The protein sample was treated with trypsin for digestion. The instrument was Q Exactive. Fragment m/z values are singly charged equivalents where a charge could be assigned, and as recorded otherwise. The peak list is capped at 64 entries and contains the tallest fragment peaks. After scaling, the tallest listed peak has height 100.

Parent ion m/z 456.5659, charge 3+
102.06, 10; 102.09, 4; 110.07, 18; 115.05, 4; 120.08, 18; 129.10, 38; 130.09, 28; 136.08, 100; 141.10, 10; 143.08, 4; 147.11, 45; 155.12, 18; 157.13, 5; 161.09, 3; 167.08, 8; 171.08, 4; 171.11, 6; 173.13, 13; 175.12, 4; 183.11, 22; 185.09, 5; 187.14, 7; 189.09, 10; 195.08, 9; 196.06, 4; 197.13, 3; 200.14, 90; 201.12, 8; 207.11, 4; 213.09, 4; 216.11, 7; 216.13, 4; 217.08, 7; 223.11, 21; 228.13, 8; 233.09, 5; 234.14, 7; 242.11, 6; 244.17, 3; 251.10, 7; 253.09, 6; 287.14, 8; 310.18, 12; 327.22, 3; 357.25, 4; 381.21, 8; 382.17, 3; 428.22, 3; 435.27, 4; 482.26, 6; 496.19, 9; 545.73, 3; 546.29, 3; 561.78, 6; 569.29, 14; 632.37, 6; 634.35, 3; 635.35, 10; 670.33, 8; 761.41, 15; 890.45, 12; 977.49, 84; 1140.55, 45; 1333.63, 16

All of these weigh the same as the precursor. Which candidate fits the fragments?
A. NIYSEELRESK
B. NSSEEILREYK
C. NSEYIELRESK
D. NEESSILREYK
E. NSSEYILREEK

A, that is, NIYSEELRESK. b and y ions matched to peaks: 9 for A, 2 for B, 5 for C, 2 for D and 1 for E.

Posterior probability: 99%
Ions assigned:
imm E: 102.06
y1-H2O: 129.10
y1-NH3: 130.09
imm Y: 136.08
y1: 147.11
int. SE-CO: 189.09
a2: 200.14
y2-H2O: 216.13
int. SE: 217.08
int. YS-CO: 223.11
b2: 228.13
int. YS-H2O: 233.09
y2: 234.14
int. YS: 251.10
y6++: 381.21
y9-H2O++: 561.78
y5: 632.37
y6: 761.41
y7: 890.45
y8: 977.49
y9: 1140.55